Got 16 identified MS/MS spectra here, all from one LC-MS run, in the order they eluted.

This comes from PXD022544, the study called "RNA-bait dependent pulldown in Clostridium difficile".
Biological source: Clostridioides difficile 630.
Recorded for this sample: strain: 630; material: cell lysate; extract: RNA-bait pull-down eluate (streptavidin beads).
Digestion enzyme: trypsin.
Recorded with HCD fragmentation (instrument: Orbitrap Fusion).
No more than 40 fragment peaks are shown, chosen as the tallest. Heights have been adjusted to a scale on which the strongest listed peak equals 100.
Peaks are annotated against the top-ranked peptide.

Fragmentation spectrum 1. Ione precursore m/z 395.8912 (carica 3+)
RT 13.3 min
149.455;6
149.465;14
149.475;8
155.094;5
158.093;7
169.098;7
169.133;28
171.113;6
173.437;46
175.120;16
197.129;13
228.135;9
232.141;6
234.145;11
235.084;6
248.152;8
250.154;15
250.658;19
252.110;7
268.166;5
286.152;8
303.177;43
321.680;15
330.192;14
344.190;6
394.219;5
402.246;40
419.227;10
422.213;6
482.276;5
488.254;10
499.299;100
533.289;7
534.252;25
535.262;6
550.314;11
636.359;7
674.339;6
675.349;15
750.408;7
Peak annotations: y5 = 499.299 | y3 = 303.177 | y4 = 402.246 | int PV-CO = 169.133 | y1 = 175.120 | y5++ = 250.154 | int PV = 197.129 | b5 = 550.314 | int IN = 228.135 | b2-H2O = 248.152 | y3-NH3 = 286.152 | y1-NH3 = 158.093 | int NH = 252.110 | y7 = 750.408 | b5-NH3 = 533.289 | y6 = 636.359 | y2 = 232.141 | int GINH = 422.213 | b6++ = 344.190 | int GI = 171.113 | y5-NH3 = 482.276 | int PVA = 268.166
Suggested sequence: HKGINHPVAGR 99%
PTMs: none | Chemical formula: C51H84N20O13 | Calculated mass: 1184.6527 Da | Source protein: Phosphate butyryltransferase (ptb, Q18CK4) | Location: 226-236 | Residues whose order the peaks leave open: H1-I4

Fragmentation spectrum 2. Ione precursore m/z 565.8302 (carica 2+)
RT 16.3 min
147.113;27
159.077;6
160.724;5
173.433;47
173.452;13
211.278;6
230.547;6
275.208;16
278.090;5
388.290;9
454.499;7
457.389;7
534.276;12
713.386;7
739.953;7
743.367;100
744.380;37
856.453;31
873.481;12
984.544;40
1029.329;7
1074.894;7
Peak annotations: b7 = 743.367 | b9 = 984.544 | b8 = 856.453 | y1 = 147.113 | y2 = 275.208 | y3 = 388.290 | b2 = 159.077
Suggested sequence: TGLAREDIKK 90%
PTMs: none | Chemical formula: C48H87N15O16 | Calculated mass: 1129.6455 Da | Source protein: 2-hydroxyisocaproyl-CoA dehydratase activator (hadI, Q5U925) | Location: 50-59 | Residues whose order the peaks leave open: T1-G2, L3-D7

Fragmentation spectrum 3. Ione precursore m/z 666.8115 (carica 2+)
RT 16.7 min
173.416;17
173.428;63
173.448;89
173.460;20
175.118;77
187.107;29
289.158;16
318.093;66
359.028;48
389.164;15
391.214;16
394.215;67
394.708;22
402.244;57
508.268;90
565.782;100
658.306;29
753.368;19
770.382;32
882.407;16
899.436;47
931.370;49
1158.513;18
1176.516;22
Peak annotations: y9++ = 565.782 | y8++ = 508.268 | y1 = 175.118 | y6++ = 394.215 | b3 = 318.093 | y3 = 402.244 | b8 = 931.370 | y7-NH3 = 899.436 | y6-NH3 = 770.382 | precursor-NH3++ = 658.306 | b10 = 1158.513 | y2 = 289.158
Suggested sequence: SDDVENRDINR 99%
PTMs: none | Chemical formula: C51H85N19O23 | Calculated mass: 1331.6066 Da | Source protein: Protein-arginine kinase (mcsB, Q18CB0) | Location: 311-321 | Residues whose order the peaks leave open: S1-D2, V4-E5, N6-D8

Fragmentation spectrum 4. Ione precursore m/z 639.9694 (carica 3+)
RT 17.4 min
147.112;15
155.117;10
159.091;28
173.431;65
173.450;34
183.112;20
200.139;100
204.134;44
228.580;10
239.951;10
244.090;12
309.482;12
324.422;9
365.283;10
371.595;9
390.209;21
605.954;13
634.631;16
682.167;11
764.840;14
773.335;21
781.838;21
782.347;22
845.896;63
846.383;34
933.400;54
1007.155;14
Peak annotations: a2 = 200.139 | y14++ = 845.896 | y8 = 933.400 | y2 = 204.134 | Imm-W = 159.091 | y3 = 390.209 | y13-NH3++ = 773.335 | y13++ = 781.838 | y1 = 147.112 | b13++ = 764.840 | int EN = 244.090
Suggested sequence: NIKEENEKGENENWGK 90%
PTMs: none | Chemical formula: C80H124N24O31 | Calculated mass: 1916.8864 Da | Source protein: Nad dependent epimerase/dehydratase family protein (CD630_36040, Q181K7) | Location: 110-125 | Residues whose order the peaks leave open: N1-I2, E4-K8, G9-N13

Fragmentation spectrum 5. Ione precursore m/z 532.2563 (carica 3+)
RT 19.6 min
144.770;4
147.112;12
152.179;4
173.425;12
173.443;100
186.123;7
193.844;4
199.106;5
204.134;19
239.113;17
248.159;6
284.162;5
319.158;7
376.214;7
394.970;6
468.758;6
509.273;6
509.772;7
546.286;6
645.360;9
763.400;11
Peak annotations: y2 = 204.134 | b2 = 239.113 | y1 = 147.112 | y6 = 645.360 | y2-H2O = 186.123 | y3 = 319.158 | y5 = 546.286 | y8++ = 468.758
Suggested sequence: THM[Oxidation]GTDYKVNIDGK 99%
PTMs: oxidation on M3 | Chemical formula: C67H107N19O24S | Calculated mass: 1593.7457 Da | Source protein: Chaperone protein DnaK (dnaK, Q182E8) | Location: 71-84 | Residues whose order the peaks leave open: T1-H2, M3-D6, Y7-K8, N10-I11

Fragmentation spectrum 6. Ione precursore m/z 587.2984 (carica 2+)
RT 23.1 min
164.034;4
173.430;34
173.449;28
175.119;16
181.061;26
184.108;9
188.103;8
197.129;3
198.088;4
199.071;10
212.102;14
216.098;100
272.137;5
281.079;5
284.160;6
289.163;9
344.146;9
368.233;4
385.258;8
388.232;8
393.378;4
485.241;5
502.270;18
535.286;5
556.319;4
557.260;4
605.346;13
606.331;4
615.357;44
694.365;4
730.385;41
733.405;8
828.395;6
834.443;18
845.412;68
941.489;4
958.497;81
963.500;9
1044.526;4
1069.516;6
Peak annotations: b2 = 216.098 | y8 = 958.497 | y7 = 845.412 | y5 = 615.357 | y6 = 730.385 | y4 = 502.270 | y1 = 175.119 | b2-NH3 = 199.071 | int IDD = 344.146 | y2 = 289.163 | y3 = 388.232 | a2 = 188.103 | y2-NH3 = 272.137 | b2-H2O = 198.088
Suggested sequence: SQIDDINVNR 99%
PTMs: none | Chemical formula: C47H80N16O19 | Calculated mass: 1172.5786 Da | Source protein: Aspartokinase (lysC, Q188C0) | Location: 111-120 | Residues whose order the peaks leave open: S1-Q2

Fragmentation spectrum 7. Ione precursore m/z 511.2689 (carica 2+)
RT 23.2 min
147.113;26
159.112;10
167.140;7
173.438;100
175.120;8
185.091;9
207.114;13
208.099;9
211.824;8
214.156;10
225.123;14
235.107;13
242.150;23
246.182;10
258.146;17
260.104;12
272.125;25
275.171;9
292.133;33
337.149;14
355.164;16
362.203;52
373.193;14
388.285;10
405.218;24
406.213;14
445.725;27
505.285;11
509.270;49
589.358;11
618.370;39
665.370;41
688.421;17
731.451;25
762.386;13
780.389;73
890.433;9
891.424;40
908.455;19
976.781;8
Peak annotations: y7 = 780.389 | y3 = 362.203 | y4 = 509.270 | y8-NH3 = 891.424 | y8-H2O++ = 445.725 | y1 = 147.113 | int DGV = 272.125 | b2 = 242.150 | y8 = 908.455 | y2-NH3 = 258.146 | b2-NH3 = 225.123 | int FS = 235.107 | int FS-CO = 207.114 | a2 = 214.156 | y2 = 275.171 | y8-H2O = 890.433
Suggested sequence: IQDGVFSQK 99%
PTMs: none | Chemical formula: C45H72N12O15 | Calculated mass: 1020.5240 Da | Source protein: PTS system, glucose-like IIA component (CD630_30270, Q184L4) | Location: 24-32 | Residues whose order the peaks leave open: D3-V5

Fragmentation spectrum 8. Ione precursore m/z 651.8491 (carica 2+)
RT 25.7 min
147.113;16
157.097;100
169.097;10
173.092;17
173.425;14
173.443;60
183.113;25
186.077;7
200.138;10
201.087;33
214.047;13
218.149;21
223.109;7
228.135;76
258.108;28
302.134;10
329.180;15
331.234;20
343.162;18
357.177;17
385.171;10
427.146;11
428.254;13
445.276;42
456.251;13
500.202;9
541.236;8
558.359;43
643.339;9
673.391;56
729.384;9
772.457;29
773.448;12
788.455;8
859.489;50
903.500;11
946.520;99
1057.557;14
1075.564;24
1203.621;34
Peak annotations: b2 = 157.097 | y9 = 946.520 | b3 = 228.135 | y6 = 673.391 | y8 = 859.489 | y5 = 558.359 | y4 = 445.276 | y12 = 1203.621 | int AE = 201.087 | y7 = 772.457 | int GAE = 258.108 | y10 = 1075.564 | y2 = 218.149 | y3 = 331.234 | int DIN = 343.162 | int AE-CO = 173.092 | b4 = 357.177 | y1 = 147.113 | a4 = 329.180 | y10-H2O = 1057.557 | y4-NH3 = 428.254 | a3 = 200.138 | int SVD = 302.134 | precursor-NH3++ = 643.339
Suggested sequence: VGAESSVDINLAK 99%
PTMs: none | Chemical formula: C55H95N15O21 | Calculated mass: 1301.6827 Da | Source protein: Bifunctional carbon monoxide dehydrogenase/acetyl-CoA synthase, subunit delta (CD630_07250, Q189S1) | Location: 178-190 | Residues whose order the peaks leave open: none

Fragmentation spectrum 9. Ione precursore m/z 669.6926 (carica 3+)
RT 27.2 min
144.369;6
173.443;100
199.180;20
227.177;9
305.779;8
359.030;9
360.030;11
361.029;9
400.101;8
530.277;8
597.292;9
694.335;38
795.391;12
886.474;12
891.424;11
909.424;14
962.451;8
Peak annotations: y6 = 694.335 | a2 = 199.180 | y8 = 909.424 | y7 = 795.391 | b8 = 886.474 | y8-H2O = 891.424 | y5 = 597.292 | b2 = 227.177
Suggested sequence: IIEDKSSLIVNTPESFSK 90%
PTMs: none | Chemical formula: C89H147N21O31 | Calculated mass: 2006.0572 Da | Source protein: Coenzyme A disulfide reductase (CoA-disulfide reductase) (CoADR) (CD630_17970, Q187A7) | Location: 52-69 | Residues whose order the peaks leave open: E3-L8, I9-V10, E14-K18

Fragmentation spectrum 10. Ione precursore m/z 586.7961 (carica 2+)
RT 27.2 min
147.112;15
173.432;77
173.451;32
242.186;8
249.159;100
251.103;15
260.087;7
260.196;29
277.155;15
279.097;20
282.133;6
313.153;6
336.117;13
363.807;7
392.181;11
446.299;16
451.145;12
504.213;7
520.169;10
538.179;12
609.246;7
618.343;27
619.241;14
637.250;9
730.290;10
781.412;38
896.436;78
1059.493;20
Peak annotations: a2 = 249.159 | y8 = 896.436 | y7 = 781.412 | y2 = 260.196 | y6 = 618.343 | int YD = 279.097 | y9 = 1059.493 | y4 = 446.299 | b2 = 277.155 | int YD-CO = 251.103 | y1 = 147.112 | int DYG = 336.117 | int DYGD = 451.145 | b3 = 392.181 | y2-H2O = 242.186 | int GDS = 260.087
Suggested sequence: LYDYGDSVLK 99%
PTMs: none | Chemical formula: C54H81N11O18 | Calculated mass: 1171.5761 Da | Source protein: GTP cyclohydrolase 1 type 2 homolog (CD630_06720, Q189L6) | Location: 157-166 | Residues whose order the peaks leave open: G5-D6, S7-V8

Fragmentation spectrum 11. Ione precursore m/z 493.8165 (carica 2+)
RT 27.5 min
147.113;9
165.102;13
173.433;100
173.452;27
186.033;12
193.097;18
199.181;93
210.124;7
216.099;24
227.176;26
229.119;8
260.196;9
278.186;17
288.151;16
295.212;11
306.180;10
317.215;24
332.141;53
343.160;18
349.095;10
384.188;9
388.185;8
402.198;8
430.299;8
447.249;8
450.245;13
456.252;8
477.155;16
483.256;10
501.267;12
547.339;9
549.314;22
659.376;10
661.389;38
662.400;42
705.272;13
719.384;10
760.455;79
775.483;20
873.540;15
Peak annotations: a2 = 199.181 | y7 = 760.455 | y6 = 661.389 | b2 = 227.176 | y8 = 873.540 | y1 = 147.113 | y2 = 260.196 | y5 = 547.339 | int NSSL = 402.198 | int VNSS = 388.185
Suggested sequence: IIVNSSLIK 99%
PTMs: none | Chemical formula: C45H83N11O13 | Calculated mass: 985.6172 Da | Source protein: Ferredoxin/flavodoxin oxidoreductase,gamma subunit (CD630_01180, Q18CK6) | Location: 93-101 | Residues whose order the peaks leave open: S5-L7

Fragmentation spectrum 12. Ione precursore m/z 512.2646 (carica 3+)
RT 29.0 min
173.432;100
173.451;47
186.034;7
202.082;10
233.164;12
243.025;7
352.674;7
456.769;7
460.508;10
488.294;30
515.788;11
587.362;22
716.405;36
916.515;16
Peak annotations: y6 = 716.405 | y4 = 488.294 | y5 = 587.362 | y8 = 916.515 | y9++ = 515.788
Suggested sequence: EDLFNSLEVGQKR 90%
PTMs: none | Chemical formula: C66H107N19O23 | Calculated mass: 1533.7787 Da | Source protein: 30S ribosomal protein S1 (rpsA, Q18AI4) | Location: 225-237 | Residues whose order the peaks leave open: E1-F4, S6-L7, G10-R13

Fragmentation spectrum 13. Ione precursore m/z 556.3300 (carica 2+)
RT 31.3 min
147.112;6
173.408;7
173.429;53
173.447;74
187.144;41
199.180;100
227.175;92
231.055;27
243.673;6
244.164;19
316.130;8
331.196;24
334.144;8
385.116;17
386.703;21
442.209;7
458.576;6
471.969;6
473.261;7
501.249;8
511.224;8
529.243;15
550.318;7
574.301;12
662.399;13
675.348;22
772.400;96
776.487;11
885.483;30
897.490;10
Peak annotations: a2 = 199.180 | y7 = 772.400 | b2 = 227.175 | y8 = 885.483 | y3 = 331.196 | y6 = 675.348 | y7++ = 386.703 | y2 = 244.164 | int PTGWS = 529.243 | y5 = 574.301 | int PTGW = 442.209 | y1 = 147.112
Suggested sequence: IIIPTGWSPK 99%
PTMs: none | Chemical formula: C54H86N12O13 | Calculated mass: 1110.6437 Da | Source protein: CoA enzyme activase (CD630_17500, Q186V6) | Location: 27-36 | Residues whose order the peaks leave open: G6-W7

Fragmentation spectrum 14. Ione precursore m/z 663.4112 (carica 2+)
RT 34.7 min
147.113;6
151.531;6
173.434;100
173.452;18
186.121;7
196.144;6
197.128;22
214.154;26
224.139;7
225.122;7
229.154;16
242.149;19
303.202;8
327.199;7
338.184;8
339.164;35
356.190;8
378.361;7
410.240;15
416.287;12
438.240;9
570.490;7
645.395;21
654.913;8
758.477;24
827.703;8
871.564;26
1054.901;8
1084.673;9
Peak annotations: b3-NH3 = 339.164 | a2 = 214.154 | y8 = 871.564 | y7 = 758.477 | y6 = 645.395 | b2 = 242.149 | y2-NH3 = 229.154 | y4 = 416.287 | y10 = 1084.673 | b4-NH3 = 438.240 | y3 = 303.202 | b3 = 356.190 | b3-H2O = 338.184 | b2-H2O = 224.139 | b2-NH3 = 225.122 | y1 = 147.113
Suggested sequence: QLNVLLTQLGVK 99%
PTMs: none | Chemical formula: C60H108N16O17 | Calculated mass: 1324.8078 Da | Source protein: Bifunctional carbon monoxide dehydrogenase/acetyl-CoA synthase, subunit delta (CD630_07250, Q189S1) | Location: 191-202 | Residues whose order the peaks leave open: Q1-L2, T7-Q8, G10-V11

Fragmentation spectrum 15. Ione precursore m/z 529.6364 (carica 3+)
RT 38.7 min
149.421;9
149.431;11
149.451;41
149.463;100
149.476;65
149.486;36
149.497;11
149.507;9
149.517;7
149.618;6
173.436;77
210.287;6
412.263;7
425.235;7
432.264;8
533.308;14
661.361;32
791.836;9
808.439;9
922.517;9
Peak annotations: y7 = 661.361 | y5 = 533.308 | y8 = 808.439 | y4 = 432.264
Suggested sequence: AADPIVVLFGATSIGR 90%
PTMs: none | Chemical formula: C72H119N19O21 | Calculated mass: 1585.8828 Da | Source protein: Electron transfer flavoprotein subunit alpha (etfA3, Q18AQ5) | Location: 87-102 | Residues whose order the peaks leave open: A1-L8, G10-A11, S13-R16

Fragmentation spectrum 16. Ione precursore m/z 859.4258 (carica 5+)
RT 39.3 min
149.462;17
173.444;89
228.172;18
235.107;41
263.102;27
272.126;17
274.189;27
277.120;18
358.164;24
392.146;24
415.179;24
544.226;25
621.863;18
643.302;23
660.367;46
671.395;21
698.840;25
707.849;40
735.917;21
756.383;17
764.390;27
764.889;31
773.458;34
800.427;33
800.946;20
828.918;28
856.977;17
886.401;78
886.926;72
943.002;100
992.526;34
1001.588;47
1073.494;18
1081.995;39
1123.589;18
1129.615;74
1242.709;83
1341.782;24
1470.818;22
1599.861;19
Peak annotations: y16++ = 943.002 | y10 = 1242.709 | y9 = 1129.615 | y5 = 660.367 | int DF-CO = 235.107 | b12++ = 707.849 | b18++ = 1081.995 | y6 = 773.458 | y17++ = 992.526 | y13++ = 800.427 | b13++ isotope = 764.889 | b14++ = 828.918 | b13++ = 764.390 | int DF = 263.102 | y2 = 274.189 | b12-H2O++ = 698.840 | y11 = 1341.782 | int LED = 358.164 | int EDF = 392.146 | y12 = 1470.818 | y11++ = 671.395 | y12++ = 735.917 | y13 = 1599.861 | int FE = 277.120 | y19++ = 1123.589 | b18-NH3++ = 1073.494 | y10++ = 621.863 | b2 = 228.172 | y14++ = 856.977 | int VGD = 272.126
Suggested sequence: VKEETLAHFEETLEDFEDFVGDIEEVLQDIIKEEVR 90%
PTMs: none | Chemical formula: C191H294N44O68 | Calculated mass: 4292.0900 Da | Source protein: Polyribonucleotide nucleotidyltransferase (pnp, Q18BI4) | Location: 273-308 | Residues whose order the peaks leave open: V1-K2, E3-T12, D15-E17, G21-D22, Q28-I30, K32-E34, V35-R36